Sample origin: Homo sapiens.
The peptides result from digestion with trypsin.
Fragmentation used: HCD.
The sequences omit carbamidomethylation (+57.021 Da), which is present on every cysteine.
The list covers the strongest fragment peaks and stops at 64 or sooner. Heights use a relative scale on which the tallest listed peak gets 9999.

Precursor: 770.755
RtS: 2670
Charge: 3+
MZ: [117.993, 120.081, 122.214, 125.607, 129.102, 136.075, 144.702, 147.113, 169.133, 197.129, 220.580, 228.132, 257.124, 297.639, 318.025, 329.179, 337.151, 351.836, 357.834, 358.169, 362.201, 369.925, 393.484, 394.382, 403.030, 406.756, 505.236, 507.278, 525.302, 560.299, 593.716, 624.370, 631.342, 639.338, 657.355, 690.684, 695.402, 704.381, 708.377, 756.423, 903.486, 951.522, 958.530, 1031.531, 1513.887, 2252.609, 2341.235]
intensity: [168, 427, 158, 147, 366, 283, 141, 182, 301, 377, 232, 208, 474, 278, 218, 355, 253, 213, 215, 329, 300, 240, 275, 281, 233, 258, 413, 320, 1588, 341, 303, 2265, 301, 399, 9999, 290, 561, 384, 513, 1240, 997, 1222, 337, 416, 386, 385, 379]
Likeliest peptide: PVSQLVAQQVTQQFVPPTQSK
Estimated confidence: 99%
Modifications: none
Calculated mass: 2309.2379 Da
From protein: YY1-associated factor 2 (YAF2, Q8IY57)
Peak labels:
- F immonium, 120.081
- y1-H2O, 129.102
- y1, 147.113
- a2, 169.133
- b2, 197.129
- internal QV, 228.132
- internal QQ, 257.124
- y6^2, 329.179
- internal TQQ, 358.169
- y3, 362.201
- internal TQQF, 505.236
- y9-H2O^2, 507.278
- b5, 525.302
- y5, 560.299
- b6, 624.370
- y6-H2O, 639.338
- y6, 657.355
- b7, 695.402
- y7, 756.423
- y8, 903.486
- b9, 951.522